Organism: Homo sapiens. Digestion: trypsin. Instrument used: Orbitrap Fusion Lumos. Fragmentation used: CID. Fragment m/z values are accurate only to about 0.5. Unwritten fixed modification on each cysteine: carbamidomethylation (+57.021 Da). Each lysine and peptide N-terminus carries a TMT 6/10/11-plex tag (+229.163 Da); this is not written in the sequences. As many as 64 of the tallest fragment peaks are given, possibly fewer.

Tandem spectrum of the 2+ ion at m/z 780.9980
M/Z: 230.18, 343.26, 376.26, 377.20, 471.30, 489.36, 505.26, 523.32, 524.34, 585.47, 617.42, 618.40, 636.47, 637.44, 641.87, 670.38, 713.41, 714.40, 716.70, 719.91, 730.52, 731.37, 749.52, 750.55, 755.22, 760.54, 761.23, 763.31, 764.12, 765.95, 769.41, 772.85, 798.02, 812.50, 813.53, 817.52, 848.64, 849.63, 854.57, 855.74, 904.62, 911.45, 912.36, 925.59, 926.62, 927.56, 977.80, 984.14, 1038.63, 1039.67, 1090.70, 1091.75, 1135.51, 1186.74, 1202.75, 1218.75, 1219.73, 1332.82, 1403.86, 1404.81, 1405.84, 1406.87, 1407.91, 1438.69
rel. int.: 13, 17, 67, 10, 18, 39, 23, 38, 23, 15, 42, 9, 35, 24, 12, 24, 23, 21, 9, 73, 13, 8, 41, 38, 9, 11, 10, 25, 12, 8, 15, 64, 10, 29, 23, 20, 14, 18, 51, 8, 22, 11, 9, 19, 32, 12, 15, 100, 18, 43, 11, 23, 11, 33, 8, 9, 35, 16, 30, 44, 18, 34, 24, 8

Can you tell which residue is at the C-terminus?
It is lysine (K).

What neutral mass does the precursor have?
Neutral mass = 2 × (m/z − 1.00728) = 1559.981 Da.

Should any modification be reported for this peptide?
No, there is none to report.

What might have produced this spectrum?
LQNQVLLFK
Certainty: 99%

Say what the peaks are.
343.26	b1
376.26	y1
377.20	y1 iso1
471.30	b2
505.26	y2-H2O
523.32	y2
585.47	b3
636.47	y3
713.41	b4
749.52	y4
772.85	p-NH3++
812.50	b5
848.64	y5
925.59	b6
1038.63	b7
1090.70	y7
1218.75	y8

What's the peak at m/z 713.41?
For m/z 713.41, the assignment is b4: the first 4 residues (LQNQ), charge 1+.